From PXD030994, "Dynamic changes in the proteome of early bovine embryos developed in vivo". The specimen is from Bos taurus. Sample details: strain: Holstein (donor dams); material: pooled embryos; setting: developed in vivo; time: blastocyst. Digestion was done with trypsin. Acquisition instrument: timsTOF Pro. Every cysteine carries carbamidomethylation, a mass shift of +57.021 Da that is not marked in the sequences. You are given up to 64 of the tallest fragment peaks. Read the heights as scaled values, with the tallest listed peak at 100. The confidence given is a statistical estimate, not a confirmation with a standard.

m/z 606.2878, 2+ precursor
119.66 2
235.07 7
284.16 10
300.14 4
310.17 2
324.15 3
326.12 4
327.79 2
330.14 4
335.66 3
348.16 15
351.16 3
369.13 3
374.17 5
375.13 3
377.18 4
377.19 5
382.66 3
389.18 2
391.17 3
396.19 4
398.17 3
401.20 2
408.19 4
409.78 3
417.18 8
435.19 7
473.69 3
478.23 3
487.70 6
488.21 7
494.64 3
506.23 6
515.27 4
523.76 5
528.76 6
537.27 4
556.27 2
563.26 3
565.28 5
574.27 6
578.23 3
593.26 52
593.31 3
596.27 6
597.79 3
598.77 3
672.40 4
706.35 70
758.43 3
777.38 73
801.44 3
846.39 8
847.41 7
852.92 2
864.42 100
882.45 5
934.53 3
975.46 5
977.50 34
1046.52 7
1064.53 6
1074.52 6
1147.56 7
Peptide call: M(+15.99)SLSALSEMAR (99%)
Modifications: oxidation on M1 | Formula: C48H86N14O18S2 | Monoisotopic mass: 1210.5686 Da | Mass error: -6.2 ppm | Matched intensity: 72%
Annotated peaks:
  377.19 y3
  593.26 y5
  777.38 y7
  864.42 y8
  977.50 y9
  1064.53 y10
  235.07 b2
  348.16 b3
  435.19 b4
  506.23 b5
  706.35 b7
  846.39 y8-H2O
  1046.52 y10-H2O
  523.76 y10-H2O^2
  284.16 b3-CH4SO
  330.14 b3-H2O
  417.18 b4-H2O
  488.21 b5-H2O
  478.23 a5
  401.20 int. ALSE